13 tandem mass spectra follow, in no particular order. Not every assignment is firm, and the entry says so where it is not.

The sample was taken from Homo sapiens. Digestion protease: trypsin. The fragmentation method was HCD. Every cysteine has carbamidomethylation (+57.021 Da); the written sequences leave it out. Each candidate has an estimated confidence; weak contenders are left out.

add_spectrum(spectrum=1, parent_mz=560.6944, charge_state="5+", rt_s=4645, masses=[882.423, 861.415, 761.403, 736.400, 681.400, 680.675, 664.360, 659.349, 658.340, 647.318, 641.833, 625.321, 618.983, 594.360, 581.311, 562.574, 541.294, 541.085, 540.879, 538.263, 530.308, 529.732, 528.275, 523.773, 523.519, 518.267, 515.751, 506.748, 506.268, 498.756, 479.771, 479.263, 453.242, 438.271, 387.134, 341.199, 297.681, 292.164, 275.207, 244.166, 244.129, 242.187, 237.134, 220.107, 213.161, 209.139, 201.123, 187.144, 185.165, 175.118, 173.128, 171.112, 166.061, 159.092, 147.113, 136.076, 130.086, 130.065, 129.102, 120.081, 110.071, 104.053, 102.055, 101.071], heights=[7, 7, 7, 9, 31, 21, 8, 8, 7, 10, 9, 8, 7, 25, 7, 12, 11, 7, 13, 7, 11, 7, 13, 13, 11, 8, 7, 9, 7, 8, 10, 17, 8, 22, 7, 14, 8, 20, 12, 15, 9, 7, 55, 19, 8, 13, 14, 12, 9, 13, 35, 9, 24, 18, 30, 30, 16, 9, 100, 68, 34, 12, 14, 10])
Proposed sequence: VHLDKAQQN(deam)NVEHKVETFSGVYKK - 35%; VHLDKAQ(deam)QNNVEHKVETFSGVYKK - 25%; VHLDKAQQ(deam)NNVEHKVETFSGVYKK - 20%; VHLDKAQQNN(deam)VEHKVETFSGVYKK - 10%
Annotation (best match):
ion	m/z
imm Q	101.071
imm E	102.055
imm H	110.071
imm F	120.081
y1-H2O	129.102
y1-NH3	130.086
imm Y	136.076
y1	147.113
a2	209.139
b2	237.134
int. SGV	244.129
y2	275.207
y5^2	297.681
y6^2	341.199
y3	438.271
b9^2	518.267
y23^5	540.879
y23^5 isotope	541.085
b15^3	581.311
y5	594.360
y6-NH3	664.360
y6	681.400

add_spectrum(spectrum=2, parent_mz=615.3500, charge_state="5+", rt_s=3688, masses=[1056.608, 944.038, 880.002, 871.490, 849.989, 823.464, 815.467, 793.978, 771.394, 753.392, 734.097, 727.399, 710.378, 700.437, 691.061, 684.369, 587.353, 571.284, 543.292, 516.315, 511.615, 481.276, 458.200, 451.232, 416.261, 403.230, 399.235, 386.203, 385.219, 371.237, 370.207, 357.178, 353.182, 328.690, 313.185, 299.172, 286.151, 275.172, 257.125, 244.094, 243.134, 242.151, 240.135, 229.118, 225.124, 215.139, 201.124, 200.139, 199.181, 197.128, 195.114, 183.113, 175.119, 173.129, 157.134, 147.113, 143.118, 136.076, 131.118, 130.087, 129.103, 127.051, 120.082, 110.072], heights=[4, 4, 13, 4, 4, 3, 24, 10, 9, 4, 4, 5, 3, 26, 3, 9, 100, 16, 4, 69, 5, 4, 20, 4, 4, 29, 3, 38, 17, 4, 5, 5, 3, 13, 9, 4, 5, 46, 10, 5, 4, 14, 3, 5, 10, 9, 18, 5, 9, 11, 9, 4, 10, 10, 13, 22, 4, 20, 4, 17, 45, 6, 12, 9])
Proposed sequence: GDERILSILRHQNLLKELQ(deam)DLALQGAK - 45%; GDERILSILRHQNLLKELQDLALQGAK at M+1 - 45%; GDERILSILRHQ(deam)NLLKELQDLALQGAK - 5%
Annotation (best match):
ion	m/z
imm H	110.072
y1-H2O	129.103
y1-NH3	130.087
y1	147.113
y2-H2O	200.139
y2-NH3	201.124
int. EL-CO	215.139
int. EL-H2O	225.124
int. DL	229.118
int. LQ	242.151
int. EL	243.134
int. QGA	257.125
y3	275.172
int. ER	286.151
int. LQG	299.172
int. ALQ	313.185
int. ALQG	370.207
y4-H2O	385.219
b7^2	386.203
int. ERI	399.235
y4	403.230
b4	458.200
b13^3	511.615
y5	516.315
a5	543.292
b5	571.284
y6	587.353
b6	684.369
y7	700.437
b7-H2O	753.392
b7	771.394
y8	815.467
b14^2	823.464
b15-NH3^2	871.490
b15^2	880.002
b18-NH3^2	1056.608

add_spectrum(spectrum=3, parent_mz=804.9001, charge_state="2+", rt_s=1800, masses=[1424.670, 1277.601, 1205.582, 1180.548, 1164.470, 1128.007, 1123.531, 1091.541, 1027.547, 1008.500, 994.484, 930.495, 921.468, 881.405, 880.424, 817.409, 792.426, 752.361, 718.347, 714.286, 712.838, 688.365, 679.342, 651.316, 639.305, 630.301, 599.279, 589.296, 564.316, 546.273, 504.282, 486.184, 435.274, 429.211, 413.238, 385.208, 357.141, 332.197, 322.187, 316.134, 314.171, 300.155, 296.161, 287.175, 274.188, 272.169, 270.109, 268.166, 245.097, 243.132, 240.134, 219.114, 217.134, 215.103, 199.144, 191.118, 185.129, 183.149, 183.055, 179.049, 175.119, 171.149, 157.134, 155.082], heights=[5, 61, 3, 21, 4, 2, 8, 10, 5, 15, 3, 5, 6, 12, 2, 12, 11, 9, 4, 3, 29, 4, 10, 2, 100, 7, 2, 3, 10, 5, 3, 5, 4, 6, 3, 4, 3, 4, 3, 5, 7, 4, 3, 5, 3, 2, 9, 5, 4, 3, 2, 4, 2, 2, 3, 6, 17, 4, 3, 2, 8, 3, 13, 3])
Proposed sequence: ALFPGDSEIDQ(deam)LFR - 99%
Modifications: deamidation on Q11 | Formula: C73H109N17O24
Annotation:
ion	m/z
int. PG	155.082
a2	157.134
y1	175.119
b2	185.129
int. EI	243.132
int. PGD	270.109
y2	322.187
b3	332.197
int. PGDS	357.141
y3	435.274
int. PGDSE	486.184
y4	564.316
y11-H2O^2	630.301
y11^2	639.305
y5	679.342
y12^2	712.838
y6	792.426
y7	921.468
y8	1008.500
y9	1123.531
y10	1180.548
y11	1277.601
y12	1424.670

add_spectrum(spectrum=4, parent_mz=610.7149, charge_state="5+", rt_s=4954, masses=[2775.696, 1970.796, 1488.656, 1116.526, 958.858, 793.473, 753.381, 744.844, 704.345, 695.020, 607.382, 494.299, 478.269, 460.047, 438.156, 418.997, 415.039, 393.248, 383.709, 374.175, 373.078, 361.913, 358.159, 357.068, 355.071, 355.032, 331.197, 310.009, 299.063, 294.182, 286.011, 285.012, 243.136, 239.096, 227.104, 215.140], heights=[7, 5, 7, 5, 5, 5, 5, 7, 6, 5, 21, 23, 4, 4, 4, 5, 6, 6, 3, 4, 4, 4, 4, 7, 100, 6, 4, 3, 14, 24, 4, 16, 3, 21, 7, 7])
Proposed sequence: IEDEKKDEEKEDPKGIPEFWLTVFK - 90%
Modifications: none | Formula: C140H213N31O45
Annotation:
ion	m/z
a2	215.140
b2	243.136
y2	294.182
b3	358.159
int. PEF	374.175
y3	393.248
y4	494.299
y5	607.382
b12^2	744.844
y6	793.473
b9	1116.526
b12	1488.656

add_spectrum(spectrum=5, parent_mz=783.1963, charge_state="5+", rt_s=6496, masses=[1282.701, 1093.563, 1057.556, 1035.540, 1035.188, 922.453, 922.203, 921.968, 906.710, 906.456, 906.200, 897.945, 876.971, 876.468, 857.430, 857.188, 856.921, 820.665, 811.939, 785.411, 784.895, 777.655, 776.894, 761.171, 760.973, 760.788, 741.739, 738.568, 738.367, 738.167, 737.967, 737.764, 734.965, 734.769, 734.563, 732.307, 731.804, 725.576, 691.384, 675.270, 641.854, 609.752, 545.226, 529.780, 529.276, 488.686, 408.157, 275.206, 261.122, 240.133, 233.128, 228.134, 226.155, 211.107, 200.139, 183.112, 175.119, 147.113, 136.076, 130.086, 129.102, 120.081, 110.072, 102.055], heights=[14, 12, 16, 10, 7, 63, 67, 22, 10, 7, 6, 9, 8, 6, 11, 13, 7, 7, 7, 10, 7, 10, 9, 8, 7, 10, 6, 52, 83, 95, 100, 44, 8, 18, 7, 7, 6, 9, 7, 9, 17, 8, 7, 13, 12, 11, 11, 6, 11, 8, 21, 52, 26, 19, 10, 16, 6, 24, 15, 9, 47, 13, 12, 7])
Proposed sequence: INPYMSSPCHIEM(ox)ILTEKEQIVPKPEEEVAQKK - 50%; INPYM(ox)SSPCHIEMILTEKEQIVPKPEEEVAQKK - 40%
Annotation (best match):
ion	m/z
imm E	102.055
imm H	110.072
y1-H2O	129.102
y1-NH3	130.086
imm Y	136.076
y1	147.113
a2	200.139
b2-NH3	211.107
b2	228.134
y2	275.206
y9^2	529.276
y9^2 isotope	529.780
y11^2	641.854
y12^2	691.384
y19^3	741.739
y15^2	876.468
y15^2 isotope	876.971
y9	1057.556
y11	1282.701

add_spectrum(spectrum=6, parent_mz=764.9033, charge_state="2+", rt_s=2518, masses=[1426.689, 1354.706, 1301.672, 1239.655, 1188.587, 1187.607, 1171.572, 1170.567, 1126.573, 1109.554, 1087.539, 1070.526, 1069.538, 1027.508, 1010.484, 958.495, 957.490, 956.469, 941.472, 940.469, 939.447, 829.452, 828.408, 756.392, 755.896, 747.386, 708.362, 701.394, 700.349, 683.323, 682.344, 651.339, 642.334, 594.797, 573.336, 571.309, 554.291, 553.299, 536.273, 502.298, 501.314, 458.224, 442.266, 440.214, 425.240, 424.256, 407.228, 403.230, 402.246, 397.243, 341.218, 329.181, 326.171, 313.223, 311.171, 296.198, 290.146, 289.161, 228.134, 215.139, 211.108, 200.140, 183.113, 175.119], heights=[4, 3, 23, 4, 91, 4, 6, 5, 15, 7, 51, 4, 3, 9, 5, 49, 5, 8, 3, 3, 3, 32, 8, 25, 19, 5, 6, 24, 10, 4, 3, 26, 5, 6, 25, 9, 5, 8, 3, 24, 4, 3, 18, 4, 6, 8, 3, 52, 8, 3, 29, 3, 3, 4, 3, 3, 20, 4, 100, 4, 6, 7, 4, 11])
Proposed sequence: LNITEEQQAVLN(deam)R - 99%
Modifications: deamidation on N12 | Formula: C64H109N19O24
Annotation:
ion	m/z
y1	175.119
a2	200.140
b2-NH3	211.108
int. IT	215.139
b2	228.134
y2	290.146
int. NIT-H2O	311.171
a3	313.223
int. NIT	329.181
b3	341.218
y3	403.230
b4-H2O	424.256
b4-NH3	425.240
b4	442.266
int. NITE	458.224
y4	502.298
b5-H2O	553.299
b5	571.309
y5	573.336
y10^2	594.797
y11-H2O^2	642.334
y11^2	651.339
b6-H2O	682.344
b6-NH3	683.323
b6	700.349
y6	701.394
y12^2	708.362
precursor-H2O^2	755.896
precursor-NH3^2	756.392
b7	828.408
y7	829.452
b8-NH3	939.447
y8-NH3	941.472
b8	956.469
y8	958.495
b9-NH3	1010.484
b9	1027.508
y9	1087.539
b10-NH3	1109.554
b10	1126.573
y10-H2O	1170.567
y10-H2O isotope	1171.572
y10	1188.587
b11	1239.655
y11	1301.672

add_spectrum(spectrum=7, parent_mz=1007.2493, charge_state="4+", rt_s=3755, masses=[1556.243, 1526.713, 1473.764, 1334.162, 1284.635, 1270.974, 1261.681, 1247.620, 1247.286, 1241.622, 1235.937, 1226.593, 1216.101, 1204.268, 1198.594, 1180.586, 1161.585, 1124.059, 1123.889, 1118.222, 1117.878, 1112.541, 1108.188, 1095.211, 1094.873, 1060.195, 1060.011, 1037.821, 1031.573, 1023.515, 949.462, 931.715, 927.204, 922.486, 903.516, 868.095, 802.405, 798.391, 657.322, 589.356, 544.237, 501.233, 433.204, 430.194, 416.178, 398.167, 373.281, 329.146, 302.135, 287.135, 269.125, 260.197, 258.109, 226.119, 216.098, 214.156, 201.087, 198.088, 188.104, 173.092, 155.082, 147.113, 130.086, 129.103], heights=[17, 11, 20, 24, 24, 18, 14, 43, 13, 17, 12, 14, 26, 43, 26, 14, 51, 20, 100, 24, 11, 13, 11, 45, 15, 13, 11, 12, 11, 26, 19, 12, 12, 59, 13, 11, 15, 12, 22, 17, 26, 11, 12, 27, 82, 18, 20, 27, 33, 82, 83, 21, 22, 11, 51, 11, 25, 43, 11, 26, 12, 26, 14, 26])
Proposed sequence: (carb)-ATAEQISSQTGNKVHAIQCDVRDPDMVQNTVSELIK - 99%
Modifications: carbamylation on the N-terminus | Formula: C166H277N51O61S2
Annotation:
ion	m/z
y1-H2O	129.103
y1-NH3	130.086
y1	147.113
int. TA-H2O	155.082
int. TA	173.092
a2	188.104
b2-H2O	198.088
int. AE	201.087
b2	216.098
int. EQ	258.109
y2	260.197
b3-H2O	269.125
b3	287.135
int. TAE	302.135
int. AEQ	329.146
y3	373.281
b4-H2O	398.167
b4	416.178
int. TAEQ	430.194
b5	544.237
y5	589.356
b6	657.322
b15^2	798.391
y8	903.516
y16^2	922.486
y9	1031.573
y18^2	1060.011
y29^3	1094.873
y29^3 isotope	1095.211
y30^3	1123.889
y31^3	1161.585
y20^2	1180.586
y32^3	1204.268
y21^2	1216.101
y33^3	1247.286
y33^3 isotope	1247.620
y11	1261.681
y34^3	1270.974
y22^2	1284.635
y23^2	1334.162
y13	1473.764

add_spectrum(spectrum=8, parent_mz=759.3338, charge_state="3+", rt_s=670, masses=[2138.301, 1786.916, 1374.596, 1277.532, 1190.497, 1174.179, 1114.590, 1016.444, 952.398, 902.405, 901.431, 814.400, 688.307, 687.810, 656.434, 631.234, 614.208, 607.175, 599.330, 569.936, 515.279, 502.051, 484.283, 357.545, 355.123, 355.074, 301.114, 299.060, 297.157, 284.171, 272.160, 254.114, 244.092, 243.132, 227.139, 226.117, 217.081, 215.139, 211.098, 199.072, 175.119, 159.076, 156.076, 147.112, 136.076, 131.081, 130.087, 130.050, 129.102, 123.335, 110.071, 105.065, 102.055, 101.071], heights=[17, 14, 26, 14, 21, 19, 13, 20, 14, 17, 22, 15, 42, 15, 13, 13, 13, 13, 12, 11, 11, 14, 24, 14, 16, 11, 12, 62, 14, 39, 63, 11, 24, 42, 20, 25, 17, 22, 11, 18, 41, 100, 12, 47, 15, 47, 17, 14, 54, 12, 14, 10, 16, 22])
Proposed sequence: SALEDQGSNPSSSN(deam)SSQDSLHK - 90%
Modifications: deamidation on N14 | Formula: C89H142N28O42
Annotation:
ion	m/z
imm Q	101.071
imm E	102.055
imm H	110.071
y1-H2O	129.102
y1-NH3	130.087
a2	131.081
y1	147.112
b2	159.076
b3	272.160
y2	284.171
int. DQG	301.114
y4	484.283
y13^2	687.810
y7	814.400
y8	901.431
y13	1374.596

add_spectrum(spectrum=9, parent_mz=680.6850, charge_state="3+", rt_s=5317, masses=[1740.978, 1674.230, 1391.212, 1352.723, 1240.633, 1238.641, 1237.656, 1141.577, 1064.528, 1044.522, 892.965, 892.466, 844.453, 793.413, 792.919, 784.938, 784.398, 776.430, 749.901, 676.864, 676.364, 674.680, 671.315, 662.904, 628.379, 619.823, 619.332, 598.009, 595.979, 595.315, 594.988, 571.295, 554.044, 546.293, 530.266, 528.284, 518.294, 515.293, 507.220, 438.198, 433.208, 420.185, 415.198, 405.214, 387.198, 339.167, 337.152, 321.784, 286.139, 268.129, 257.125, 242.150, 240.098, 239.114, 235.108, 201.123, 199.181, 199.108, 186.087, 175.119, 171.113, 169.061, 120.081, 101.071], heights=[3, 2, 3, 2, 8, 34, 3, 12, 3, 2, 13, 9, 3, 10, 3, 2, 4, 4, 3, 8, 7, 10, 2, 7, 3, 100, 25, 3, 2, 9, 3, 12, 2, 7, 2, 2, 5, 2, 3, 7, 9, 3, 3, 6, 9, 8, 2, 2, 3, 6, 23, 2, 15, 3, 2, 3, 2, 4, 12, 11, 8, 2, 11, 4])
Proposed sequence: QGAPTSFLPPEASQ(deam)LKPDR - 99%
Modifications: deamidation on Q14 | Formula: C90H142N24O30
Annotation:
ion	m/z
a1	101.071
imm F	120.081
b2-NH3	169.061
int. PT-CO	171.113
y1	175.119
b2	186.087
int. PT	199.108
int. SF	235.108
b3-H2O	239.114
b3-NH3	240.098
b3	257.125
int. PTS-H2O	268.129
int. PTS	286.139
b4-NH3	337.152
y3	387.198
int. PTSF	433.208
b5-NH3	438.198
y4	515.293
int. PTSFL	546.293
y10^2	571.295
y16^3	595.315
y11^2	619.823
y5	628.379
b7-H2O	671.315
precursor-H2O^3	674.680
y12^2	676.364
y12^2 isotope	676.864
y13^2	749.901
b8-H2O	784.398
y14^2	793.413
y7	844.453
y16^2	892.466
y16^2 isotope	892.965
y10	1141.577
y11	1238.641

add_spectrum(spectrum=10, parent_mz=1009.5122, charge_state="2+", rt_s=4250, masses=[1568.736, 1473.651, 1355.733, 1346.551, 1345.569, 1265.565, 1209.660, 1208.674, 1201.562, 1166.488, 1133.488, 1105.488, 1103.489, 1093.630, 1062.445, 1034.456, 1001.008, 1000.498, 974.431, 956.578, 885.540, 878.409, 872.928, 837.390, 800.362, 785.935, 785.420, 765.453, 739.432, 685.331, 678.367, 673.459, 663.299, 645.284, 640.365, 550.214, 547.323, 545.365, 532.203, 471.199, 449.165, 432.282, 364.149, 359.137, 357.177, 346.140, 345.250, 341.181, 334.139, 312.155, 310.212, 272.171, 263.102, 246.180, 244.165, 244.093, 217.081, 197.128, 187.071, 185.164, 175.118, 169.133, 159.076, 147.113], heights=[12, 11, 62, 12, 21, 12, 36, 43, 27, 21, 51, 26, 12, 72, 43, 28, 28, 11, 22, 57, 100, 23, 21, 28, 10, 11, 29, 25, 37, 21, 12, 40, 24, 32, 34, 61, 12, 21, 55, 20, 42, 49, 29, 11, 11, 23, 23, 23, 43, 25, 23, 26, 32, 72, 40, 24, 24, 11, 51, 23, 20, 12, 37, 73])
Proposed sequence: DAFDTLFDHAPDKLSVVK - 99%
Modifications: none | Formula: C92H140N22O29
Annotation:
ion	m/z
y1	147.113
a2	159.076
b2	187.071
int. DT	217.081
y2	246.180
int. FD	263.102
b3	334.139
int. PDK	341.181
y3	345.250
int. FDT-H2O	346.140
int. FDT	364.149
y4	432.282
b4	449.165
int. FDHA	471.199
b5-H2O	532.203
y5	545.365
y10^2	547.323
b5	550.214
int. PDKLSV	640.365
b6-H2O	645.284
b6	663.299
y6	673.459
y12^2	678.367
b15^2	837.390
b16-NH3^2	878.409
y8	885.540
y9	956.578
precursor-H2O^2	1000.498
precursor-NH3^2	1001.008
a9	1034.456
b9	1062.445
y10	1093.630
a10	1105.488
b10	1133.488
y11	1208.674
b12	1345.569
y12	1355.733
b13	1473.651
b14-H2O	1568.736

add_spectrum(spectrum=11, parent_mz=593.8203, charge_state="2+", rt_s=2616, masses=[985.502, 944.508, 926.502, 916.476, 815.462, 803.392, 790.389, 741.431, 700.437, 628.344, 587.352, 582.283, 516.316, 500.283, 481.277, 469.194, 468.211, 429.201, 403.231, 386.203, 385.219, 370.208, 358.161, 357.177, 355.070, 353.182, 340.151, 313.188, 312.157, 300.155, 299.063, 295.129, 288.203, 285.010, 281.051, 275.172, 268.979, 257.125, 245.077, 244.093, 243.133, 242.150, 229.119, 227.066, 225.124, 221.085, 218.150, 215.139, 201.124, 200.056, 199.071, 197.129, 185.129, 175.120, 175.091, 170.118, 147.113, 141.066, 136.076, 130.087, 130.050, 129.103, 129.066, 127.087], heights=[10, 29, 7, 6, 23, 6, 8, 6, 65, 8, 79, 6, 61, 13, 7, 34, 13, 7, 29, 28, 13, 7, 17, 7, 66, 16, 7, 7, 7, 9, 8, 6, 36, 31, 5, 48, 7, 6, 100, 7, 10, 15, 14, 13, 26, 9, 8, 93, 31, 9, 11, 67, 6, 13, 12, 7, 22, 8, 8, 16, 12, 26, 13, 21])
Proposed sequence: ELQ(deam)DLALQGAK - 99%
Modifications: deamidation on Q3 | Formula: C51H87N13O19
Annotation:
ion	m/z
int. GA	129.066
y1-H2O	129.103
y1-NH3	130.087
y1	147.113
int. LA	185.129
y2-NH3	201.124
a2	215.139
y2	218.150
b2-H2O	225.124
int. DL	229.119
int. LQ	242.150
b2	243.133
int. Q(deam)D	245.077
int. QGA	257.125
y3	275.172
int. DLA	300.155
int. ALQ	313.188
int. LQ(deam)D	358.161
int. ALQG	370.208
y4-H2O	385.219
y4-NH3	386.203
y4	403.231
int. Q(deam)DLA	429.201
b4-H2O	469.194
y5	516.316
b5-H2O	582.283
y6	587.352
y7	700.437
y8	815.462
y9-H2O	926.502
y9	944.508

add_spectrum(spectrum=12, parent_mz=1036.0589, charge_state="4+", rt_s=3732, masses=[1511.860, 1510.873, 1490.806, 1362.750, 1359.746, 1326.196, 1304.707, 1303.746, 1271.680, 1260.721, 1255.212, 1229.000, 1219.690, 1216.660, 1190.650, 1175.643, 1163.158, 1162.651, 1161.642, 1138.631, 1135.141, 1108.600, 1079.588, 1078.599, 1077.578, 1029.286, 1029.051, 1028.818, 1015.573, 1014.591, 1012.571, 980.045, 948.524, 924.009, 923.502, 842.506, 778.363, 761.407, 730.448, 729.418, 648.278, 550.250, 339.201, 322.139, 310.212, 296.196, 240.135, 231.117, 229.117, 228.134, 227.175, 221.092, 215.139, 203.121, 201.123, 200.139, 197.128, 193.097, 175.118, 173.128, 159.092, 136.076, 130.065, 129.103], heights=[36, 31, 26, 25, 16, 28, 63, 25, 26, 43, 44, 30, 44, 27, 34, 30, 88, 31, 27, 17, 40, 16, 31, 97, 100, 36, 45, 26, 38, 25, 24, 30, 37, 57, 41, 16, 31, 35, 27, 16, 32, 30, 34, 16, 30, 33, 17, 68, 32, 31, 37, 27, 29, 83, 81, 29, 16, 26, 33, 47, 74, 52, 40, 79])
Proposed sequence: MVVESAYEVIKLKGYTNWAIGLSVADLIESMLKNLSR - 90%
Modifications: none | Formula: C187H306N46O55S2
Annotation:
ion	m/z
imm Y	136.076
imm W	159.092
y1	175.118
a2	203.121
b2	231.117
int. SAY	322.139
y6	730.448
y17^2	923.502
y17^2 isotope	924.009
y8	948.524
y18^2	980.045
y19^2	1015.573
y9	1077.578
y20^2	1108.600
y31^3	1175.643
y10	1190.650
y11	1303.746
y24^2	1326.196
b12	1362.750
b13	1490.806

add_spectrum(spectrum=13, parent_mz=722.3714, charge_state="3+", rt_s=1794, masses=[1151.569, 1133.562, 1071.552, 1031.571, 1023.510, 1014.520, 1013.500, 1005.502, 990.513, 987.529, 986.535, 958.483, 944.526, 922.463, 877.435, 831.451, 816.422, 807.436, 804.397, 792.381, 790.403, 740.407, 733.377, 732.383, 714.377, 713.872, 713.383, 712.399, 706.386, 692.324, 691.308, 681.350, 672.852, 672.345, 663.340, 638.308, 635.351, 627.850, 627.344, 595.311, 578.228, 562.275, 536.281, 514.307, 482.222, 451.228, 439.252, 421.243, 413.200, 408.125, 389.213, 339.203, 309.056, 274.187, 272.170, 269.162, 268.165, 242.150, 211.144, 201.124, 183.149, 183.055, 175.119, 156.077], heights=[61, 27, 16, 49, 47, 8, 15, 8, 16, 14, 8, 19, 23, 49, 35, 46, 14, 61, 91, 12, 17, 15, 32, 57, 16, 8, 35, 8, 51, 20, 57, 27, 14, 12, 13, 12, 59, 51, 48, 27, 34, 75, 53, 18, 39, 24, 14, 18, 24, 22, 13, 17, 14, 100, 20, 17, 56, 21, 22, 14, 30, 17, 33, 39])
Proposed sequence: (carb)-M(ox)CVKLLPLGATDTAVFDVR - 99%
Modifications: carbamylation on the N-terminus and oxidation on M1 | Formula: C94H157N25O29S2
Annotation:
ion	m/z
y1	175.119
int. LGA	242.150
int. PLG	268.165
y2	274.187
int. PLGA	339.203
y3	389.213
b7^2	451.228
y4	536.281
y5	635.351
y13-H2O^2	672.345
y13-NH3^2	672.852
y13^2	681.350
y6	706.386
b6-CH4SO	740.407
y7-NH3	790.403
b6	804.397
y7	807.436
y8	922.463
y9-H2O	1005.502
y9	1023.510
b9	1071.552
y11-H2O	1133.562
y11	1151.569